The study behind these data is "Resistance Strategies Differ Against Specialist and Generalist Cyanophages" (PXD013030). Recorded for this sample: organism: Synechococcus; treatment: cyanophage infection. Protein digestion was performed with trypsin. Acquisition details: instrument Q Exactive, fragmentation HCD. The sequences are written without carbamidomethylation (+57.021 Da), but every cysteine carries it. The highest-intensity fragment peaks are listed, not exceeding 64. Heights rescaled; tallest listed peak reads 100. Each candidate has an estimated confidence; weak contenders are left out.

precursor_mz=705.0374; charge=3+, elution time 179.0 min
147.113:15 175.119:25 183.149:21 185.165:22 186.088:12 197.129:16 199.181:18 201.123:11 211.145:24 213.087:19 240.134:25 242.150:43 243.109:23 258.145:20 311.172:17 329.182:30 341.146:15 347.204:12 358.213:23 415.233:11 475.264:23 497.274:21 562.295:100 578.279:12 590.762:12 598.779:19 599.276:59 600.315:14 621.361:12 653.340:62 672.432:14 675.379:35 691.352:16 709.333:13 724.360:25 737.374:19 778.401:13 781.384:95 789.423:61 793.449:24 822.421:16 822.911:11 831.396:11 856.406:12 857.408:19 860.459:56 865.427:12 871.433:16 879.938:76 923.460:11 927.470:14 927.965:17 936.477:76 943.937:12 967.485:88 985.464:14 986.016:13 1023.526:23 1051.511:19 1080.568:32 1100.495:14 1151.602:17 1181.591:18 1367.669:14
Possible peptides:
1. AAVIN(deam)GLHNSGDGLTAVDFLK [good, 85%]
2. other [speculative, 15%]
Mods: deamidation on N5 | Elemental formula: C93H149N25O31 | Calculated monoisotopic mass: 2112.0851 Da | Error: +2.5 ppm | Matched intensity: 22% | Neutral mass: 2112.090 Da
Peak annotations: y1 at 147.113, y5 at 621.361, y7 at 793.449, y14 2+ at 737.374, y16 2+ at 822.421, y17 2+ at 879.938, y18 2+ at 936.477, y19 2+ at 986.016, b3 at 242.150, y6-NH3 at 675.379, y17-NH3 2+ at 871.433, y18-NH3 2+ at 927.965